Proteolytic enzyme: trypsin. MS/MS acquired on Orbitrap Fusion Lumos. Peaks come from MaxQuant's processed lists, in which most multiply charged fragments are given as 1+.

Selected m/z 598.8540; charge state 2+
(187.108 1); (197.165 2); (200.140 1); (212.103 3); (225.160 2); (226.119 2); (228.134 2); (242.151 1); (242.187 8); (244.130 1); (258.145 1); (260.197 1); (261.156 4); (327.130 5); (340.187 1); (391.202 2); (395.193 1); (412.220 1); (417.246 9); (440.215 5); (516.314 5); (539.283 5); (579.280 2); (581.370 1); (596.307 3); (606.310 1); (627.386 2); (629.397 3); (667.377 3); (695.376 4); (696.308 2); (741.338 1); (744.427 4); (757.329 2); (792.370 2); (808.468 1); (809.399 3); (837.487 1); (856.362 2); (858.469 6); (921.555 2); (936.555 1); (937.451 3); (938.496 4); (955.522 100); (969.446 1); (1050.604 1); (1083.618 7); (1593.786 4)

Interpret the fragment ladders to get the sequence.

The uncharged mass of the precursor at m/z 598.8540 (2+) is 1195.693 Da.

y ions read from the C-terminal end; the starting point is water plus a proton (19.018):
y2 261.156: +242.138 = a gap (could be E + L/I, or K + N, in either order)
y 417.246: +156.090 = a gap (could be R, or G + V, in either order)
y 516.314: +99.068 = V
y 629.397: +113.083 = L/I
y 744.427: +115.030 = D
y 858.469: +114.042 = N
y 955.522: +97.053 = P
y 1083.618: +128.096 = K
Last y ion to whole peptide (MH+): 113.08 = L/I

In the b series, reading runs from the N-terminus and begins at a proton (1.007):
b2 242.187: +241.180 = a gap (could be K + L/I, in either order)
b 837.487: +595.300 = an open gap
b 936.555: +99.068 = V
b 1050.604: +114.049 = N
Final b -> MH+ less water: 128.09 = K

Across the two ladders, b 837.487 to the complement of y 417.246: 57.02 = G

The spectrum matches LKPNDLVGVNK, whose calculated mass is 1195.692 Da. Telling L from I takes more than these masses.

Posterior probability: 0.99
Fragment ions: 212.103 is int(PN) | 225.160 is b2-NH3 | 242.187 is b2 | 244.130 is y2-NH3 | 261.156 is y2 | 327.130 is int(PND) | 417.246 is y4 | 440.215 is int(PNDL) | 516.314 is y5 | 539.283 is int(PNDLV) | 596.307 is int(PNDLVG) | 629.397 is y6 | 744.427 is y7 | 837.487 is b8 | 858.469 is y8 | 936.555 is b9 | 938.496 is y9-NH3 | 955.522 is y9 | 1050.604 is b10 | 1083.618 is y10